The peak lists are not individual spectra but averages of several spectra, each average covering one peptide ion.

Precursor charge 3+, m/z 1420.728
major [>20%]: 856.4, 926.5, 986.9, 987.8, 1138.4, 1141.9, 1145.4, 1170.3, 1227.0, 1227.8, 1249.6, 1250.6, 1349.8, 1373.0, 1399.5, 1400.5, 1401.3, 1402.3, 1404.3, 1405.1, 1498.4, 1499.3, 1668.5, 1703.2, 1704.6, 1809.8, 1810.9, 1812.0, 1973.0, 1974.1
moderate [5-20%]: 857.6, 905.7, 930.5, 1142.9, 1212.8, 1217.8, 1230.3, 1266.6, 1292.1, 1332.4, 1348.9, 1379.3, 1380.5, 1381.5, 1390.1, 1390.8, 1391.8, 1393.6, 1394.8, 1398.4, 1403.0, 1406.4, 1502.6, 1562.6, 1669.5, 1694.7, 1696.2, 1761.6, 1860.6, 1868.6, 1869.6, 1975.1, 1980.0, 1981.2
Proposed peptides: {"AFVAHGGTNGIYEAIYHGIPIVGIPLFADQPDNINHMVAK": "probable, 90%"}
Formula: C196H295N51O54S
Cleavages seen: 11 of 39
Source protein: UDP-glucuronosyltransferase 2B1 (Ugt2b1, P09875)
Organism: Rattus norvegicus
Order taken from the database: A1-G6, G7-N9, G10-H17, G18-I19, P20-V22, G23-I24, P25-F27, P31-D32, N33-K40
Matched peaks:
* 905.7 = y16 2+
* 926.5 = y8
* 986.9 = b19 2+
* 1138.4 = y10
* 1145.4 = y21 2+
* 1227.0 = y34 3+
* 1230.3 = y23 2+
* 1266.6 = y11
* 1381.5 = y12
* 1405.1 = b27 2+
* 1703.2 = y31 2+
* 1809.8 = y16
* 1980.0 = y18
* 1981.2 = y18 isotope

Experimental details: The origin of the sample is Rattus norvegicus. Fragmentation | CID. Fragment tolerance: 0.5 m/z.